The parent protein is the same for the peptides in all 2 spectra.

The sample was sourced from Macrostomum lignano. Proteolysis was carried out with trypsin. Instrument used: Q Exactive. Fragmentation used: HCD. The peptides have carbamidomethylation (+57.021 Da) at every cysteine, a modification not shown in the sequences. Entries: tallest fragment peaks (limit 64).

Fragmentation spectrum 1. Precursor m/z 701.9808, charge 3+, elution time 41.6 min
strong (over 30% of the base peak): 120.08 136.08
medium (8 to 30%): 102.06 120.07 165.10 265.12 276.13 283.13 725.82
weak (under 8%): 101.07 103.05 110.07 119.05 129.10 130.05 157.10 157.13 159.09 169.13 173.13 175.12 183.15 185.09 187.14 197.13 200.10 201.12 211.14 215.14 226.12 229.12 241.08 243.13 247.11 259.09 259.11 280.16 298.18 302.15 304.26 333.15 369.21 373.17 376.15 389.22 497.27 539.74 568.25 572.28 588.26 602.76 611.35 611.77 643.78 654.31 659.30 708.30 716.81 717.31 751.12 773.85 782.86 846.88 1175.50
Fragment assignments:
y1 +T: 120.07
y2 +Y: 283.13
y5 +LEE: 654.31
b2 +FQ: 276.13
b3 +L: 389.22
b9(2+): 539.74
b10(2+) +G: 568.25
b11(2+) +S: 611.77
b13(2+) +LD: 725.82
b15(2+) +LE: 846.88
y1-18: 102.06
y2-18: 265.12
b2-17: 259.11
b11-18(2+): 602.76
b12-18(2+): 659.30
b13-18(2+): 716.81
b13-17(2+): 717.31
b14-17(2+): 773.85
internal SL-28: 173.13
internal SL: 201.12
internal LE-28: 215.14
internal LD: 229.12
internal EE-18: 241.08
internal LE: 243.13
internal EE: 259.09
internal DGSL: 373.17
immonium Q: 101.07
immonium H: 110.07
immonium F: 120.08
immonium Y: 136.08
What it could be:
1. FQLADHNHDGSLDLEEYT: 0.99

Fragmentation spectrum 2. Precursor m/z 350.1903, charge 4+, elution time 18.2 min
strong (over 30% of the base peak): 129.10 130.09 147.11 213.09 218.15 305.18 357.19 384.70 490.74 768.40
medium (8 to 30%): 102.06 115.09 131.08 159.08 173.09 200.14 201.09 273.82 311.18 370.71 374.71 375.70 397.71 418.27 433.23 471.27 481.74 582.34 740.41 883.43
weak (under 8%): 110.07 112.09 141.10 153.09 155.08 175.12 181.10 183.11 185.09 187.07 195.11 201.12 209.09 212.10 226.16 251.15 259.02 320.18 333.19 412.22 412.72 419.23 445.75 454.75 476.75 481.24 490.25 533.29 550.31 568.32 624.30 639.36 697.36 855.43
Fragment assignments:
y1 +K: 147.11
y2 +A: 218.15
y3 +S: 305.18
y3(2+): 153.09
y4 +I: 418.27
y5 +D: 533.29
b2 +AE: 201.09
b3 +R: 357.19
b5 +PK: 582.34
b6 +G: 639.36
b6(2+): 320.18
b7 +E: 768.40
b7(2+): 384.70
b8(2+) +P: 433.23
b9(2+) +D: 490.74
y1-18: 129.10
y1-17: 130.09
y2-18: 200.14
y2-17: 201.12
b6-18(2+): 311.18
b7-18(2+): 375.70
b9-18(2+): 481.74
a2: 173.09
a7: 740.41
internal SA-28: 131.08
internal SA: 159.08
internal PD-28: 185.09
internal GE: 187.07
internal PD: 213.09
internal PK: 226.16
internal PKGE: 412.22
internal PKGEPD: 624.30
immonium E: 102.06
immonium R-17: 112.09
What it could be:
1. AERPKGEPDISAK: 0.99

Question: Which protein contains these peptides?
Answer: Reticulocalbin-3 (BOX15_Mlig024316g1, A0A267GP25).

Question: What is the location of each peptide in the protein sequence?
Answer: AERPKGEPDISAK (24-36), FQLADHNHDGSLDLEEYT (170-187).

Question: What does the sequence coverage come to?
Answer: Coverage by residue: 31 of 320 (10%).